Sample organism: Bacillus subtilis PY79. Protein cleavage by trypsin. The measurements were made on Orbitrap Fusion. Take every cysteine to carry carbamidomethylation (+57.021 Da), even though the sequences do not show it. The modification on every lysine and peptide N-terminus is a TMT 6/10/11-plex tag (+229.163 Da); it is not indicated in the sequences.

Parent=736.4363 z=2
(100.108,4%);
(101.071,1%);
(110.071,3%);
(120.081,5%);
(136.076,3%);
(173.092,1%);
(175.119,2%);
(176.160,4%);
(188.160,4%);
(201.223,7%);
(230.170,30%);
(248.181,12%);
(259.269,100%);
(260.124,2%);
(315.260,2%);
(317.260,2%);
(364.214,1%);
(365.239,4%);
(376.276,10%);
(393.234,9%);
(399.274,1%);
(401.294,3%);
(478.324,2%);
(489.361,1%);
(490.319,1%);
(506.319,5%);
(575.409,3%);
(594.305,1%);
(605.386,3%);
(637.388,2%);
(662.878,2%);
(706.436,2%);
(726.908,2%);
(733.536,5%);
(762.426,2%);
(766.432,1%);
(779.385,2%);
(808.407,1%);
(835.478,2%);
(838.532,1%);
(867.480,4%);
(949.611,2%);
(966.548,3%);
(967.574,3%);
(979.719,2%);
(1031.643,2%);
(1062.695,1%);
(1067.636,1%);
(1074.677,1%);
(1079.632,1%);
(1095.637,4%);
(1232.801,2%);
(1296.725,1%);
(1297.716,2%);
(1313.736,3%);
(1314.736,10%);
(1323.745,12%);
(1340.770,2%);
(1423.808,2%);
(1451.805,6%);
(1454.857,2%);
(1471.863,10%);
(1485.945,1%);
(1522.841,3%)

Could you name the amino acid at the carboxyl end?
Lysine, written K.

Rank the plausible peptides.
1) YIVTEFNK | high, 90%

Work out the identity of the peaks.
tag ion at 230.170, precursor at 1471.863, y1 at 376.276, b1 at 393.234, b2 at 506.319, immonium F at 120.081, a1 at 365.239, y5 at 867.480, y6 at 966.548, b3 at 605.386, immonium Y at 136.076, y3 at 637.388, b5 at 835.478, a2 at 478.324, b4 at 706.436, y2 at 490.319, y7 at 1079.632, y4 at 766.432